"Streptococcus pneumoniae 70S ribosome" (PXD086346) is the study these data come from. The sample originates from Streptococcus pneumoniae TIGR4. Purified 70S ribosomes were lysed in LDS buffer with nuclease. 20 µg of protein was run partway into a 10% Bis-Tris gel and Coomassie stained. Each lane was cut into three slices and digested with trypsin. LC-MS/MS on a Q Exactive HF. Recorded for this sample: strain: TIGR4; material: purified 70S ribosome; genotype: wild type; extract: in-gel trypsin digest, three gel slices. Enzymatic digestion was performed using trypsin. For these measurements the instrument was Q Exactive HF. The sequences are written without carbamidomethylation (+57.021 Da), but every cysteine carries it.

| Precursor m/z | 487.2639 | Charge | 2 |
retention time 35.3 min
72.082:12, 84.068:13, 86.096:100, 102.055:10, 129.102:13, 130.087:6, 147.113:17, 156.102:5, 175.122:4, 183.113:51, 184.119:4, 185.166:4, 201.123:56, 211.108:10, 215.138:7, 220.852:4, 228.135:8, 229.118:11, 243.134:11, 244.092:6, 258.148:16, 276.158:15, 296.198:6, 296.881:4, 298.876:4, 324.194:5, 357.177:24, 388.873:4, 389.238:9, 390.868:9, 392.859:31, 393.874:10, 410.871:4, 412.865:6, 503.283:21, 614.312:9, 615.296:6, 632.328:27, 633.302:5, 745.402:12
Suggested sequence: EVIENLEK, 0.99
Chemical formula: C42H72N10O16; Cleavages seen: 6 of 7; Protein match: PTS system sucrose-specific EIIBCA component (SP_1722, A0A0H2UR65); Residues: 43-50; Precursor neutral mass: 972.513 Da; Residues whose order the peaks leave open: E1-V2
Interpreted peaks: [(147.11, "y1"), (276.16, "y2"), (389.24, "y3"), (503.28, "y4"), (632.33, "y5"), (745.40, "y6"), (229.12, "b2"), (129.10, "y1-H2O"), (130.09, "y1-NH3"), (258.15, "y2-H2O"), (614.31, "y5-H2O"), (615.30, "y5-NH3"), (211.11, "b2-H2O"), (324.19, "b3-H2O"), (102.06, "a1"), (201.12, "a2"), (215.14, "IE-CO internal"), (228.14, "NL internal"), (243.13, "IE internal"), (244.09, "EN internal"), (357.18, "IEN internal"), (72.08, "imm V"), (86.10, "imm L/I")]